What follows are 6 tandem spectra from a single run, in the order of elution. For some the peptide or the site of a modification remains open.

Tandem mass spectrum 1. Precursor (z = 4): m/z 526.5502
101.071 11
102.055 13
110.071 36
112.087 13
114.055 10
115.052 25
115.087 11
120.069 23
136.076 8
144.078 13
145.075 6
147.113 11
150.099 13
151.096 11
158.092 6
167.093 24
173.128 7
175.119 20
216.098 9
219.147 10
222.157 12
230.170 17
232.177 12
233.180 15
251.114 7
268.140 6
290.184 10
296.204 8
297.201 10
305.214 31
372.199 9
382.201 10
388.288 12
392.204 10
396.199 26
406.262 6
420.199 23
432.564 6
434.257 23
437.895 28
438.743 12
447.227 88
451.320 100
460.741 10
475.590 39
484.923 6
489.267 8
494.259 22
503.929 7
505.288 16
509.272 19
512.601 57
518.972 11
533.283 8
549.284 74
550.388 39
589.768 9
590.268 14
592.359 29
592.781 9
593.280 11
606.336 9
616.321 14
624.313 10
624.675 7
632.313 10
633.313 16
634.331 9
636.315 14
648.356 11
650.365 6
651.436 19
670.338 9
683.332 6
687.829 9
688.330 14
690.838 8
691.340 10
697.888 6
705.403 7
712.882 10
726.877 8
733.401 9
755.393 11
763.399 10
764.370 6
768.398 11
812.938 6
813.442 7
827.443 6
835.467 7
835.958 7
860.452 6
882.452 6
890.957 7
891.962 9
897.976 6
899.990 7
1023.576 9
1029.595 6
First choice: [+304.2071]-EDSQRPGAH[+57.0215]LTVK[+304.2071] [70%] or another sequence or form [30%]
Explained peaks: y1 451.320, y2 550.388, y3 651.436, y8^2 592.359, y11^3 518.972, y12^2 835.467, b1 434.257, b2 549.284, b3 636.315, b4 764.370, b5^2 460.741, b6^2 509.272, b9^2 670.338, b9^3 447.227, b10^2 726.877, b10^3 484.923, b11-H2O^2 768.398, a1 406.262, internal-SQR 372.199, internal-PGAH[+57.0215] 420.199, internal-PGAH[+57.0215]L 533.283, internal-PGAH[+57.0215]LT 634.331, immonium Q 101.071, immonium E 102.055, immonium H 110.071, immonium R-NH3 112.087, whole tag 305.214

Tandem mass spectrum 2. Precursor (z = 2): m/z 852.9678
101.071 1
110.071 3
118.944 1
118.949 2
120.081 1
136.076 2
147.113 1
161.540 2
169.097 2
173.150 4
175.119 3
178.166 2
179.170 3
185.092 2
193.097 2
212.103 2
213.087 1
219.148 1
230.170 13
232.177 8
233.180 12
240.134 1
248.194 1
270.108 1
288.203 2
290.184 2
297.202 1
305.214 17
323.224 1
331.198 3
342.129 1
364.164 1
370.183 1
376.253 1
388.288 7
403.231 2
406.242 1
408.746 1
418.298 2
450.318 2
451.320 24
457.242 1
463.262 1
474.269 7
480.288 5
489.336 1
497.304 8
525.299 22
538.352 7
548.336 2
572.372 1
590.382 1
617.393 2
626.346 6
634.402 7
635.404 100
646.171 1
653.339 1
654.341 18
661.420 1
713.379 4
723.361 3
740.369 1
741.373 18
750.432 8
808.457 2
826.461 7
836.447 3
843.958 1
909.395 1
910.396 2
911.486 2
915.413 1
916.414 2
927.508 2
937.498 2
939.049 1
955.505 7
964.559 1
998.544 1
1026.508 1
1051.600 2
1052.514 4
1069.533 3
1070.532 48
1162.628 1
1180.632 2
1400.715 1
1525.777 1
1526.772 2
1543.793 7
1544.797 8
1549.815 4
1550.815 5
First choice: unidentified

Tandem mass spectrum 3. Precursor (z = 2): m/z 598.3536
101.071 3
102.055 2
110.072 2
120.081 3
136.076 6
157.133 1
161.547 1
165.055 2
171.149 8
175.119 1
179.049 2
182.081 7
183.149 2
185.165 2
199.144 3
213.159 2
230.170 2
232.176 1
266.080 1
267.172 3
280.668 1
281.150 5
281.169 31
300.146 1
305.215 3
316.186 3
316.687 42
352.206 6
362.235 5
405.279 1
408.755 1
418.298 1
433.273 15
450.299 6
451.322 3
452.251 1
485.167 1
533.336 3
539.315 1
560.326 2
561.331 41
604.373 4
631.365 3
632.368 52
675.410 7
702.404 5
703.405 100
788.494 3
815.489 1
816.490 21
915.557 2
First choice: [+304.2071]-GAQAAIVVY [99%]
Molecular formula: C49[13C]7H91N11[15N]2O15
Monoisotopic mass: 1194.6933 Da
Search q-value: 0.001
Explained peaks: y1 182.081, y2 281.150, b1 362.235, b2 433.273, b3 561.331, b4 632.368, b5 703.405, b6 816.490, b7 915.557, a2 405.279, a3 533.336, a4 604.373, a5 675.410, a6 788.494, internal-VV-CO 171.149, internal-IV-CO 185.165, internal-VV 199.144, internal-IV 213.159, immonium Q 101.071, immonium Y 136.076, whole tag 305.215

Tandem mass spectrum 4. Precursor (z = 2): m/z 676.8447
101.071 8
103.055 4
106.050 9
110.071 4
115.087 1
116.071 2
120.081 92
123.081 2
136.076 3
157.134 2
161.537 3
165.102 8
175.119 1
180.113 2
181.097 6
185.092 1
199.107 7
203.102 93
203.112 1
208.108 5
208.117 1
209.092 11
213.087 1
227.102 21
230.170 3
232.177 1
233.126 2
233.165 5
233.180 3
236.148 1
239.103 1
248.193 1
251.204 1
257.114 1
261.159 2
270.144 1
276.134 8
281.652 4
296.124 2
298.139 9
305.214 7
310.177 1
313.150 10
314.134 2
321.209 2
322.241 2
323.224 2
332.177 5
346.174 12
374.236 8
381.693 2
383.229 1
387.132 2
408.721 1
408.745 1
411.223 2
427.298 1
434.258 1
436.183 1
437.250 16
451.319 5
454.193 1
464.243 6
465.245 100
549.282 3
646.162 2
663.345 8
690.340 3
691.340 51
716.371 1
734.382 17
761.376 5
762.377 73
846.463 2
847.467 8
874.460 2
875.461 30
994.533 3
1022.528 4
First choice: [+304.2071]-C[+57.0215]PEALFQPS [80%] or [+304.2071]-C[+57.0215]PEAIFQPS [20%]
Leucine and isoleucine cannot be told apart here.
Explained peaks, taking the likeliest candidate: y1 106.050, y2 203.102, b1 465.245, b3 691.340, b4 762.377, b5 875.461, b6 1022.528, y2-H2O 185.092, y3-H2O 313.150, y3-NH3 314.134, a1 437.250, a3 663.345, a4 734.382, a5 847.467, a6 994.533, internal-PE-CO 199.107, internal-PE-H2O 209.092, internal-PE 227.102, internal-LF-CO 233.165, internal-LF 261.159, internal-FQ 276.134, internal-PEA 298.139, internal-PEAL 411.223, immonium Q 101.071, immonium F 120.081, whole tag 305.214

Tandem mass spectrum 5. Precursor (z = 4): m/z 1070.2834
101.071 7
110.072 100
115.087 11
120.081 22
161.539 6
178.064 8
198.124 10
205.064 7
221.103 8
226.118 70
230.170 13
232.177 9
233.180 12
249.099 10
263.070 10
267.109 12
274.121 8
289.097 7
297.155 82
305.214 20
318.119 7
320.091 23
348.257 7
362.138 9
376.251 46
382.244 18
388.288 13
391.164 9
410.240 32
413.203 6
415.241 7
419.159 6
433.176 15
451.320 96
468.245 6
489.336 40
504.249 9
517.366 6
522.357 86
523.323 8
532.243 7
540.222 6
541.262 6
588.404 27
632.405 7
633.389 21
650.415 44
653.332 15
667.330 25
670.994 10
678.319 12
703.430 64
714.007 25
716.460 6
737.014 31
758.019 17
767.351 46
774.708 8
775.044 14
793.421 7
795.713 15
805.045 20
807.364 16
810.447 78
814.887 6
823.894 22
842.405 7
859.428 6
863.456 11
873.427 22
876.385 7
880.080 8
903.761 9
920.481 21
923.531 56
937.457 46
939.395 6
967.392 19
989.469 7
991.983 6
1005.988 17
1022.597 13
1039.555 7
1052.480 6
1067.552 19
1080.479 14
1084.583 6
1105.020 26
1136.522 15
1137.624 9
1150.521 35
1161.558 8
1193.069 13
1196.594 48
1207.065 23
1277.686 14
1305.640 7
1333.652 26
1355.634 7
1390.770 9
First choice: [+304.2071]-AIVDC[+57.0215]GFEHPSEVQHEC[+57.0215]IPQAILGM[+15.9949]DVLC[+57.0215]QAK[+304.2071] with an M+2 precursor [90%] or [+304.2071]-AIVDC[+57.0215]GFEHPSEVQHEC[+57.0215]IPQ[+0.9840]AILGM[+15.9949]DVLC[+57.0215]QAK[+304.2071] with an M+1 precursor [10%]
Either deamidation, or the instrument picked a heavier isotope.
Molecular formula: C172[13C]14H297N45[15N]4O57S4
Monoisotopic mass: 4275.1082 Da
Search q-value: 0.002
Explained peaks, taking the likeliest candidate: y1 451.320, y2 522.357, y3 650.415, y4 810.447, y5 923.531, y6 1022.597, y7 1137.624, b1 376.251, b2 489.336, b3 588.404, b4 703.430, b5 863.456, b6 920.481, b7 1067.552, b8 1196.594, b9 1333.652, b9^2 667.330, b12^2 823.894, b13^2 873.427, b14^2 937.457, b15^2 1005.988, b15^3 670.994, b16^3 714.007, b17^2 1150.521, b17^3 767.351, b18^2 1207.065, b18^3 805.045, b20^3 880.080, b21^3 903.761, y3-H2O 632.405, y3-NH3 633.389, y4-NH3 793.421, y9-CH4SO 1277.686, y10-CH4SO 1390.770, b12-H2O^2 814.887, a1 348.257, a7 1039.555, internal-PQ-CO 198.124, internal-GM[+15.9949] 205.064, internal-PQ 226.118, internal-EH-H2O 249.099, internal-M[+15.9949]D 263.070, internal-EH 267.109, internal-C[+57.0215]I 274.121, internal-C[+57.0215]Q 289.097, internal-PQA 297.155, internal-GM[+15.9949]D 320.091, internal-M[+15.9949]DV 362.138, internal-IPQA 410.240, internal-PSEV 413.203, internal-GM[+15.9949]DV 419.159, internal-LGM[+15.9949]D 433.176, internal-PQAIL 523.323, internal-HEC[+57.0215]I 540.222, internal-PSEVQ 541.262, internal-PSEVQH 678.319, immonium Q 101.071, immonium H 110.072, immonium F 120.081, whole tag 305.214

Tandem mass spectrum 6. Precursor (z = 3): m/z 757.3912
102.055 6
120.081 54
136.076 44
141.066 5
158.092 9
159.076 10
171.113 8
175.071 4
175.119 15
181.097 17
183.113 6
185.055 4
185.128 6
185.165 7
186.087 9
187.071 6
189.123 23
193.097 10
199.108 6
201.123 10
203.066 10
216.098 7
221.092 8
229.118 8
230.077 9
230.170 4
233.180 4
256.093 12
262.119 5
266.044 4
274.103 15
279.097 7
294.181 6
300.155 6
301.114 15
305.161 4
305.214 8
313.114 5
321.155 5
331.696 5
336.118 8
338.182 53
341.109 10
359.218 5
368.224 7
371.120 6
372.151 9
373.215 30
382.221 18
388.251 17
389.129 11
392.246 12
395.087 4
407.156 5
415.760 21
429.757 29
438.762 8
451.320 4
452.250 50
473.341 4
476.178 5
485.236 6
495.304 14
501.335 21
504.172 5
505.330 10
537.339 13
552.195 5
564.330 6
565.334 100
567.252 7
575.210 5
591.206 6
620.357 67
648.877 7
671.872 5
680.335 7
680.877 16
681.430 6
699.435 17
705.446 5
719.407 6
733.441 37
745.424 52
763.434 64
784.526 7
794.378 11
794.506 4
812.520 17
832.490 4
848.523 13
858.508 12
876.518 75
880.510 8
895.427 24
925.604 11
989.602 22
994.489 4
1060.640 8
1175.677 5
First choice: [+304.2071]-M[+15.9949]LPTIIADNAGYDSADLVA [90%]
Molecular formula: C93[13C]7H161N21[15N]2O34S
Monoisotopic mass: 2269.1473 Da
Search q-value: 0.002
Protein's organism: Homo sapiens
Explained peaks: y2 189.123, b1 452.250, b2 565.334, b4 763.434, b5 876.518, b6 989.602, b7 1060.640, y2-H2O 171.113, b2-CH4SO 501.335, b4-CH4SO 699.435, b4-H2O 745.424, b5-CH4SO 812.520, b5-H2O 858.508, b6-CH4SO 925.604, a2 537.339, a5 848.523, internal-DSA-H2O 256.093, internal-DSA 274.103, internal-IAD 300.155, internal-ADN 301.114, internal-GYD 336.118, internal-ADNA 372.151, internal-DSAD 389.129, internal-AGYD 407.156, immonium Y 136.076, whole tag 305.214

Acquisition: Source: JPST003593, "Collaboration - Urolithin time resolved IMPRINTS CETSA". This sample is of Homo sapiens origin. Sample conditions: strain: HEK293; material: cells; fraction: 8. Digestion of the proteins employed trypsin. Instrument and fragmentation method: Q Exactive, HCD.